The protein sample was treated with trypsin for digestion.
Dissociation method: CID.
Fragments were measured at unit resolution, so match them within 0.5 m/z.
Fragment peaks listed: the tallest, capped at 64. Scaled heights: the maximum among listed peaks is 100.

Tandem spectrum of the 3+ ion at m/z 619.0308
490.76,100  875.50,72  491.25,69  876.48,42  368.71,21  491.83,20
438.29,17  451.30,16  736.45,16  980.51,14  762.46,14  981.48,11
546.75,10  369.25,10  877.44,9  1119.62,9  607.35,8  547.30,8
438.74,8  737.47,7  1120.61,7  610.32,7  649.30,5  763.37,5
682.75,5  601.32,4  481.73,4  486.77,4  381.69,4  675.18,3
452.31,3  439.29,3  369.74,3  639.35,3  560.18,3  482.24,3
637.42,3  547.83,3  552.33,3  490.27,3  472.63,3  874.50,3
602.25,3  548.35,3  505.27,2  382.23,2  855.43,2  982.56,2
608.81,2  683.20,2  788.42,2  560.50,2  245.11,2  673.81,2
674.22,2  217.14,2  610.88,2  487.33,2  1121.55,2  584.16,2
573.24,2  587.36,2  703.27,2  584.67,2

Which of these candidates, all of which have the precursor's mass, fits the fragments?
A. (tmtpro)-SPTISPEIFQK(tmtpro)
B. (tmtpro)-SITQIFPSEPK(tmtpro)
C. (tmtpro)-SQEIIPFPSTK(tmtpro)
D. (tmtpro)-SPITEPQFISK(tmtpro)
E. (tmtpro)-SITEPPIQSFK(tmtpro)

Answer C: (tmtpro)-SQEIIPFPSTK(tmtpro). The b and y ions that match come to 2 for A, 5 for B, 12 for C, 3 for D and 4 for E.

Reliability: firm, 99%
Peak labels: {"y1": 451.30, "y2": 552.33, "y3": 639.35, "y4": 736.45, "y4^2": 368.71, "y6": 980.51, "y6^2": 490.76, "y7^2": 547.30, "b3": 649.30, "b4": 762.46, "b5": 875.50, "b5^2": 438.29, "b6^2": 486.77, "b7": 1119.62, "b7^2": 560.50, "b8^2": 608.81, "y1 M+1": 452.31, "y4 M+1": 737.47, "b4 M+1": 763.37, "b5 M+1": 876.48, "y6 M+1": 981.48, "b7 M+1": 1120.61}